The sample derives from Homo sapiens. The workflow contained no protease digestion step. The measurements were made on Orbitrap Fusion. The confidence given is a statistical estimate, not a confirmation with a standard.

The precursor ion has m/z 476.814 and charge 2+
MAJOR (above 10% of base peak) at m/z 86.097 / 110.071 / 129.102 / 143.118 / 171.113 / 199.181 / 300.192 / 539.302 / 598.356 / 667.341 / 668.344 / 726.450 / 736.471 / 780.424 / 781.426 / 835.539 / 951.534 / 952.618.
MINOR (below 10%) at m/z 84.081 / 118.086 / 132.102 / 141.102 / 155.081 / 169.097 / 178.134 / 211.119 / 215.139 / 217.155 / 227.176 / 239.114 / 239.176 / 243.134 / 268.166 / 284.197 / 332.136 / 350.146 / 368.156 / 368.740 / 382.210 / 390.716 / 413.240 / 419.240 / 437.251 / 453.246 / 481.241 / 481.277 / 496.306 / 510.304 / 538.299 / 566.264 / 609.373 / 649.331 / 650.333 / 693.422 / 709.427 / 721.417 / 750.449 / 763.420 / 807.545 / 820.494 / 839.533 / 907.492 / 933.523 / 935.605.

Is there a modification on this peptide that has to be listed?
None.

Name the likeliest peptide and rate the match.
LLKPGLNVV, 99%

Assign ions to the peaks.
84.08 is immonium K-NH3 | 86.10 is immonium L/I | 118.09 is y1 | 199.18 is a2 | 217.16 is y2 | 227.18 is b2 | 268.17 is PGL internal | 368.74 is b7++ | 382.21 is PGLN internal | 481.28 is PGLNV internal | 598.36 is y6 | 709.43 is y7-NH3 | 726.45 is y7 | 736.47 is b7 | 807.55 is a8 | 835.54 is b8 | 839.53 is y8 | 952.62 is parent

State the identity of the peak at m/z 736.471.
m/z 736.471 is labelled b7, which refers to the first 7 residues (LLKPGLN), charge 1+.

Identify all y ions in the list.
y1, y2, y6, y7 and y8.

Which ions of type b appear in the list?
b2, b7 and b8.

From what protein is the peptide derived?
Probable rRNA-processing protein EBP2 (EBNA1BP2, Q99848), residues 31 to 39.